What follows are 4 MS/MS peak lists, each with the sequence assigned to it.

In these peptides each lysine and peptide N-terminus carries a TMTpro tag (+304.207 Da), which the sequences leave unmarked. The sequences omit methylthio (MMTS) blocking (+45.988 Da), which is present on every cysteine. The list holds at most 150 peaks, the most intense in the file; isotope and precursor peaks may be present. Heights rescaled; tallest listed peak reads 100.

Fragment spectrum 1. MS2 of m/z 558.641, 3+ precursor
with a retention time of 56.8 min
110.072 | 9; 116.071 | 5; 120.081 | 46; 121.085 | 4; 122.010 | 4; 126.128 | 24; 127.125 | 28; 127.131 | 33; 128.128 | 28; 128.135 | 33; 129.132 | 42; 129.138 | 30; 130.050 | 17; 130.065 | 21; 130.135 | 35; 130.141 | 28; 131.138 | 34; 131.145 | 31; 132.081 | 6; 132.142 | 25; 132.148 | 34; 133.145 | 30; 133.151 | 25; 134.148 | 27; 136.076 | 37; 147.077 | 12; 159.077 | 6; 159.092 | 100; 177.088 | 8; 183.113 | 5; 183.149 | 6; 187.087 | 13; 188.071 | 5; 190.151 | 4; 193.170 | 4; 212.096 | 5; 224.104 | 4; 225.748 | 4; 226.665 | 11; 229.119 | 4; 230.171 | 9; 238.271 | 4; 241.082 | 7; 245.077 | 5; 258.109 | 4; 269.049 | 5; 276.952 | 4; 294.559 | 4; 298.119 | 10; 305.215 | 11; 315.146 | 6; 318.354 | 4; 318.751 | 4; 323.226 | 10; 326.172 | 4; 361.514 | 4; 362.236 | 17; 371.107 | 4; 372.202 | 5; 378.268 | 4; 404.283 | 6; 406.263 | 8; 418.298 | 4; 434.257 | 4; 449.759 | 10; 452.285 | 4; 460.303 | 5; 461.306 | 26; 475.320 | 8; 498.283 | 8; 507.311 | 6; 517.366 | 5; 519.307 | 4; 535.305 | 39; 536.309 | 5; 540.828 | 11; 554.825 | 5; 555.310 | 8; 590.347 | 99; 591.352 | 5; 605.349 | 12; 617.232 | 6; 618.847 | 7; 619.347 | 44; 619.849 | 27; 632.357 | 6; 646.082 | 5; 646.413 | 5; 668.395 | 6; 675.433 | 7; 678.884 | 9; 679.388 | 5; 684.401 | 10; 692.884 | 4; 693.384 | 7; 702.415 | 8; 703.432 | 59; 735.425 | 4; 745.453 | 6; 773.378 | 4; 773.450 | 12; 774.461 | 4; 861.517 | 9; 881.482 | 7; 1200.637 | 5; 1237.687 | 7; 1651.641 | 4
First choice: ERPPNPIEFLAS (confidence 90%)
PTMs: only the fixed ones; Molecular formula: C70[13C]7H121N17[15N]2O22; Calculated monoisotopic mass: 1672.9109 Da; Cleavages seen: 7 of 11; Residues the ladder does not order: R2-N5, A11-S12
Peak identities: 177.09 [y(2)+] | 434.26 [b(1)+] | 449.76 [b(5)++] | 498.28 [b(6)++] | 554.83 [b(7)++] | 1237.69 [b(8)+] | 619.35 [b(8)++] | 692.88 [b(9)++] | 159.08 [y(2)-H2O+] | 881.48 [b(5)-NH3+] | 406.26 [a(1)+] | 120.08 [imm F] | 305.22 [intact tag] | 126.13 [reporter ion] | 127.13 [reporter ion] | 127.13 [reporter ion] | 128.13 [reporter ion] | 128.14 [reporter ion] | 129.13 [reporter ion] | 129.14 [reporter ion] | 130.14 [reporter ion] | 130.14 [reporter ion] | 131.14 [reporter ion] | 131.15 [reporter ion] | 132.14 [reporter ion] | 132.15 [reporter ion] | 133.15 [reporter ion] | 133.15 [reporter ion] | 134.15 [reporter ion] | 121.09 [imm F 13C] | 619.85 [b(8)++ 13C] | 693.38 [b(9)++ 13C]

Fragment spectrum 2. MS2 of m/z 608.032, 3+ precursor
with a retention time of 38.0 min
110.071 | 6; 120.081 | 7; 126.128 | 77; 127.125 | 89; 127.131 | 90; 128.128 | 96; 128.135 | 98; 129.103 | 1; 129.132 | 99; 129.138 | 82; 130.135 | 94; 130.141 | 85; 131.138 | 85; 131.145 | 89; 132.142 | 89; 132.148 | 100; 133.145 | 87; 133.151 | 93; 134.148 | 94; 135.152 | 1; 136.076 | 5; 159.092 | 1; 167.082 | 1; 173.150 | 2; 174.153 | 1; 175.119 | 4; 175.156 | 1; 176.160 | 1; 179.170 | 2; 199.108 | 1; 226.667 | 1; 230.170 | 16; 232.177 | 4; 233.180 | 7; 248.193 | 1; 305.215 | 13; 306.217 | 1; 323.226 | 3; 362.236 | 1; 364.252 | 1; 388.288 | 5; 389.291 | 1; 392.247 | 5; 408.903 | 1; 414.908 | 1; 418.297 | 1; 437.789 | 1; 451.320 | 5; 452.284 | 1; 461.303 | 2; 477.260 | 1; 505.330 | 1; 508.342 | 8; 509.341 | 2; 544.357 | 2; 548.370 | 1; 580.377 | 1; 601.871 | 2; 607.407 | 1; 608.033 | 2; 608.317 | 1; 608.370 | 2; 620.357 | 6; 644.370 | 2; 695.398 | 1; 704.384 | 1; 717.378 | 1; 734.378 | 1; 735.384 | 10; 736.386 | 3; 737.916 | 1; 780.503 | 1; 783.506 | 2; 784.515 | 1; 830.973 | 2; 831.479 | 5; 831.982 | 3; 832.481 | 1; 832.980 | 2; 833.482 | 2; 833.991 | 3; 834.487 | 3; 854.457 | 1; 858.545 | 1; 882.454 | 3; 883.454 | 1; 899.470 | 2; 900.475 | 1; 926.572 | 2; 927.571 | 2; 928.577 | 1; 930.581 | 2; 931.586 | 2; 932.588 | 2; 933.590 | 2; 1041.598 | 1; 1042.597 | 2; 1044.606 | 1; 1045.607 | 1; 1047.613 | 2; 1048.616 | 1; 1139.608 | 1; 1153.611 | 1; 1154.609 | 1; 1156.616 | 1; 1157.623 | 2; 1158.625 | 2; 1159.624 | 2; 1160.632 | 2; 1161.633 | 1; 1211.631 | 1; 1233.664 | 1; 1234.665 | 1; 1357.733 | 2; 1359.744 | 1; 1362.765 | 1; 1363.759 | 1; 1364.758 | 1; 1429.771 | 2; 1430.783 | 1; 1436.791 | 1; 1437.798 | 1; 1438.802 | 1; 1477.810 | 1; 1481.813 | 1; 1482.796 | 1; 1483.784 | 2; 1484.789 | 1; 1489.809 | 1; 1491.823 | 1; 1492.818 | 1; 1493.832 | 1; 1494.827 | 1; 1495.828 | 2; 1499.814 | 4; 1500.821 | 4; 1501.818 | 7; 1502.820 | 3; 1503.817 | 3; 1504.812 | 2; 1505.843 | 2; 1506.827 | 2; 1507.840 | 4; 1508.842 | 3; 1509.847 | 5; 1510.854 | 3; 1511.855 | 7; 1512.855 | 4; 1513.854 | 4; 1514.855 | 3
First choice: SLDDFKGK (confidence 99%)
PTMs: only the fixed ones; Molecular formula: C64[13C]21H139N13[15N]6O23; Calculated monoisotopic mass: 1821.0818 Da; Cleavages seen: 7 of 7; Residues the ladder does not order: none
Peak identities: 451.32 [y(1)+] | 508.34 [y(2)+] | 544.36 [y(4)++] | 601.87 [y(5)++] | 392.25 [b(1)+] | 505.33 [b(2)+] | 620.36 [b(3)+] | 735.38 [b(4)+] | 882.45 [b(5)+] | 717.38 [b(4)-H2O+] | 364.25 [a(1)+] | 854.46 [a(5)+] | 608.03 [precursor+++] | 120.08 [imm F] | 305.22 [intact tag] | 126.13 [reporter ion] | 127.13 [reporter ion] | 127.13 [reporter ion] | 128.13 [reporter ion] | 128.14 [reporter ion] | 129.13 [reporter ion] | 129.14 [reporter ion] | 130.14 [reporter ion] | 130.14 [reporter ion] | 131.14 [reporter ion] | 131.15 [reporter ion] | 132.14 [reporter ion] | 132.15 [reporter ion] | 133.15 [reporter ion] | 133.15 [reporter ion] | 134.15 [reporter ion] | 135.15 [reporter ion] | 306.22 [intact tag 13C] | 509.34 [y(2)+ 13C] | 608.37 [precursor+++ 13C] | 736.39 [b(4)+ 13C] | 883.45 [b(5)+ 13C]

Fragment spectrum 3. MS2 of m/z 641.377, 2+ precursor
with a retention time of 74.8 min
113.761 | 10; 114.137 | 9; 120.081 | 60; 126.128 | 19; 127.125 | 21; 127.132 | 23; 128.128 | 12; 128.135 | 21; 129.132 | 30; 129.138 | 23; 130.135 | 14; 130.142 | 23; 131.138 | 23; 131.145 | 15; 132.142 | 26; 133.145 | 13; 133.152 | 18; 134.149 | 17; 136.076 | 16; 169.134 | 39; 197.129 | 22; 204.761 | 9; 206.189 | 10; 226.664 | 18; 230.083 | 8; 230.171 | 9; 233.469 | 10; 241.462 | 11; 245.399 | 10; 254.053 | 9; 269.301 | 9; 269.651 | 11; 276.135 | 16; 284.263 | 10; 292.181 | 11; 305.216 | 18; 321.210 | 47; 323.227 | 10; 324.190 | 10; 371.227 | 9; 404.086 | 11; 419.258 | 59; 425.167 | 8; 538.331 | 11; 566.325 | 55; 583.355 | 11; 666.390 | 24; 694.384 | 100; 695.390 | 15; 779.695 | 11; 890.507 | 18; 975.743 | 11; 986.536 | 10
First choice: NFQPVIIF (confidence 85%)
PTMs: only the fixed ones; Molecular formula: C57[13C]7H97N11[15N]2O14; Calculated monoisotopic mass: 1280.7453 Da; Cleavages seen: 4 of 7; Residues the ladder does not order: P4-V5, I6-F8
Peak identities: 419.26 [b(1)+] | 566.33 [b(2)+] | 694.38 [b(3)+] | 890.51 [b(5)+] | 538.33 [a(2)+] | 666.39 [a(3)+] | 169.13 [internal PV-CO] | 197.13 [internal PV] | 276.14 [internal FQ] | 120.08 [imm F] | 305.22 [intact tag] | 126.13 [reporter ion] | 127.13 [reporter ion] | 127.13 [reporter ion] | 128.13 [reporter ion] | 128.14 [reporter ion] | 129.13 [reporter ion] | 129.14 [reporter ion] | 130.14 [reporter ion] | 130.14 [reporter ion] | 131.14 [reporter ion] | 131.15 [reporter ion] | 132.14 [reporter ion] | 133.15 [reporter ion] | 133.15 [reporter ion] | 134.15 [reporter ion] | 695.39 [b(3)+ 13C]

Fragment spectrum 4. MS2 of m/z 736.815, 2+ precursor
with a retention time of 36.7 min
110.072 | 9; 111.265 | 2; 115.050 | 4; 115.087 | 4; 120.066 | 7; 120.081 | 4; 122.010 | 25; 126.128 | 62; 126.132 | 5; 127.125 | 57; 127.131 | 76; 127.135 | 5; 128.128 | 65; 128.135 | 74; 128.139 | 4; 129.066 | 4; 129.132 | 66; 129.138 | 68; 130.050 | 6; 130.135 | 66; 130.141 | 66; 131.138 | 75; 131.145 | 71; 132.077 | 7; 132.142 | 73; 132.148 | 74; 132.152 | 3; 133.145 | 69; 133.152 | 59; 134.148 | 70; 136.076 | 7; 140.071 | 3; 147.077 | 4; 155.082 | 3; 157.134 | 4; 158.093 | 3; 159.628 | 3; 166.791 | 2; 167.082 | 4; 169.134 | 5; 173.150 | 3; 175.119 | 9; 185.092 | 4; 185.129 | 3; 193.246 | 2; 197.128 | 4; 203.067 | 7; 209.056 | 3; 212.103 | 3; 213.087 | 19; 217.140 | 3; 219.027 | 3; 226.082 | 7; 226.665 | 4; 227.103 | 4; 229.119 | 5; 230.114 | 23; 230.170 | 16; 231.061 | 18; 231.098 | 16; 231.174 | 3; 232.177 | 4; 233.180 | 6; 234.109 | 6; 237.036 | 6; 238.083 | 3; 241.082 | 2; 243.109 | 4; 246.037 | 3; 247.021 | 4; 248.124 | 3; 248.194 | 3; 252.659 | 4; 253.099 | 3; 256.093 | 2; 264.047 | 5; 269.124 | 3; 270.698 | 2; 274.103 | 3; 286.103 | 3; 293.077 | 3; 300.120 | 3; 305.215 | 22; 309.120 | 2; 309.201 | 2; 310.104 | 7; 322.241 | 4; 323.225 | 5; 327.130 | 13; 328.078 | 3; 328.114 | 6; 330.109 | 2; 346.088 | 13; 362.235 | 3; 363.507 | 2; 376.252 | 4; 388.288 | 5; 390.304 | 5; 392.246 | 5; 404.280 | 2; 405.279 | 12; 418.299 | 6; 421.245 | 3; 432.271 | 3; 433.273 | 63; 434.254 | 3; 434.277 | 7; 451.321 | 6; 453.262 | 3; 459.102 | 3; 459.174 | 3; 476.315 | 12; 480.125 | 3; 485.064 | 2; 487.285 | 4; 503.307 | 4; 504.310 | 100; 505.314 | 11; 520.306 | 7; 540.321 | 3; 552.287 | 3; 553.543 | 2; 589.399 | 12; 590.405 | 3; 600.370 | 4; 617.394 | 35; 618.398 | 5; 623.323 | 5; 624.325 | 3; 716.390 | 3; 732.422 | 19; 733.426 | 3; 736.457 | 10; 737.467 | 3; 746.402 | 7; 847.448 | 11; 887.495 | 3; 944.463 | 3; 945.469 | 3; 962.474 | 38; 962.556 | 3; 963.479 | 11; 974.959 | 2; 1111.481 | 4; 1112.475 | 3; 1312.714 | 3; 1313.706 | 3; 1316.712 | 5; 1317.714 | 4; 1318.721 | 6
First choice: QAIDDDCNQT (confidence 99%)
PTMs: only the fixed ones; Molecular formula: C51[13C]7H94N14[15N]2O24S2; Calculated monoisotopic mass: 1471.6244 Da; Cleavages seen: 9 of 9; Residues the ladder does not order: none
Peak identities: 120.07 [y(1)+] | 248.12 [y(2)+] | 433.27 [b(1)+] | 504.31 [b(2)+] | 617.39 [b(3)+] | 732.42 [b(4)+] | 847.45 [b(5)+] | 962.47 [b(6)+] | 1111.48 [b(7)+] | 230.11 [y(2)-H2O+] | 231.10 [y(2)-NH3+] | 487.29 [b(2)-NH3+] | 600.37 [b(3)-NH3+] | 944.46 [b(6)-H2O+] | 405.28 [a(1)+] | 476.32 [a(2)+] | 589.40 [a(3)+] | 157.13 [internal AI-CO] | 185.13 [internal AI] | 203.07 [internal DD-CO] | 229.12 [internal ID] | 231.06 [internal DD] | 243.11 [internal NQ] | 264.05 [internal CN] | 346.09 [internal DDD] | 459.17 [internal IDDD] | 305.22 [intact tag] | 126.13 [reporter ion] | 126.13 [reporter ion] | 127.13 [reporter ion] | 127.13 [reporter ion] | 127.14 [reporter ion] | 128.13 [reporter ion] | 128.14 [reporter ion] | 128.14 [reporter ion] | 129.13 [reporter ion] | 129.14 [reporter ion] | 130.14 [reporter ion] | 130.14 [reporter ion] | 131.14 [reporter ion] | 131.15 [reporter ion] | 132.14 [reporter ion] | 132.15 [reporter ion] | 132.15 [reporter ion] | 133.15 [reporter ion] | 133.15 [reporter ion] | 134.15 [reporter ion] | 434.28 [b(1)+ 13C] | 505.31 [b(2)+ 13C] | 590.41 [a(3)+ 13C] | 618.40 [b(3)+ 13C] | 733.43 [b(4)+ 13C] | 963.48 [b(6)+ 13C] | 1112.48 [b(7)+ 13C]

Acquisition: The sample was taken from Homo sapiens. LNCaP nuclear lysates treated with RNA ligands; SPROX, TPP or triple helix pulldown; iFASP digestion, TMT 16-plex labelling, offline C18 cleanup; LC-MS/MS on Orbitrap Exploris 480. Sample details: strain: LNCaP; material: nuclear lysate. The protease here was trypsin. Spectra from Orbitrap Exploris 480, fragmentation method HCD.